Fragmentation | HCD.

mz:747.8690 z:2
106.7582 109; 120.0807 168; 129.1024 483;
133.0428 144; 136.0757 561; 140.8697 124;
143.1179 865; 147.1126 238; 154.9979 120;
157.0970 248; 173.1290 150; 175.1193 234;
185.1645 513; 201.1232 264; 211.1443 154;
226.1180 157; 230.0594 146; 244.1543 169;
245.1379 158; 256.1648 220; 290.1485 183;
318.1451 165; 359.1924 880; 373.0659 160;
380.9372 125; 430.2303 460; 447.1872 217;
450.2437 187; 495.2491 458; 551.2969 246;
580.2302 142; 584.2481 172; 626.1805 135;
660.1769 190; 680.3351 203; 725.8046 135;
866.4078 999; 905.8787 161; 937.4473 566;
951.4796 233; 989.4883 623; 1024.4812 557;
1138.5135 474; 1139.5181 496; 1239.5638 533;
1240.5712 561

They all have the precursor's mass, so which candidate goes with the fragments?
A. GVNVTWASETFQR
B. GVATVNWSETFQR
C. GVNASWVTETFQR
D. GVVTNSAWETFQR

Final answer: D, GVVTNSAWETFQR. The b and y ions that match come to 6 for A, 5 for B, 5 for C and 11 for D.

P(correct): 0.99
Fragment assignments: 175.12: y1 | 450.24: y3 | 551.30: y4 | 680.34: y5 | 866.41: y6 | 937.45: y7 | 1024.48: y8 | 1138.51: y9 | 1239.56: y10 | 157.10: b2 | 256.16: b3 | 129.10: a2 | 120.08: imm(F) | 1139.52: y9 M+1 | 1240.57: y10 M+1